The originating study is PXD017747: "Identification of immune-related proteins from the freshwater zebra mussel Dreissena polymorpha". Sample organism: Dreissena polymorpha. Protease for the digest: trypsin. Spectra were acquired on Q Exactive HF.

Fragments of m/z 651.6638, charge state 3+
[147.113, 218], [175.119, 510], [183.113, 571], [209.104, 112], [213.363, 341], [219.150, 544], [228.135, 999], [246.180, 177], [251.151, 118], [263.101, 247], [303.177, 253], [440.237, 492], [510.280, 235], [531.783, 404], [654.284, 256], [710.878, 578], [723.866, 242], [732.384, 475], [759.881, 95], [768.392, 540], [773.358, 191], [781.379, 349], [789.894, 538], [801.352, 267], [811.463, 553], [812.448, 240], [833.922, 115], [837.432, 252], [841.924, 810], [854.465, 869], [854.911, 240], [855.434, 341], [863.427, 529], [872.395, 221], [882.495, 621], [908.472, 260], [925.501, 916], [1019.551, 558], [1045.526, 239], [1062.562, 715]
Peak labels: 175.119 -> y1 +R | 303.177 -> y2 +Q | 440.237 -> y3 +H | 854.465 -> y7 | 925.501 -> y8 +A | 1062.562 -> y9 +H | 531.783 -> y9 2+ | 732.384 -> y13 2+ | 789.894 -> y14 2+ +D | 863.427 -> y15 2+ +F | 228.135 -> b3 +GAV | 837.432 -> y7-NH3 | 908.472 -> y8-NH3 | 1045.526 -> y9-NH3 | 723.866 -> y13-NH3 2+ | 781.379 -> y14-NH3 2+ | 854.911 -> y15-NH3 2+ | 209.104 -> int HA | 251.151 -> int LH | 263.101 -> int FD
Interpretation: GAVFDSSNLHAGSVK(carb)HQR (strong)
Modifications: carbamylation on K15 | Theoretical neutral mass: 1951.9613 Da | Precursor mass error: +4.2 ppm | Backbone bonds with an ion: 9 of 17 | Protein match: VWFD domain-containing protein (DPMN_105036, A0A9D4H8U5) | Protein positions: 1822-1839 | Neutral mass: 1951.970 Da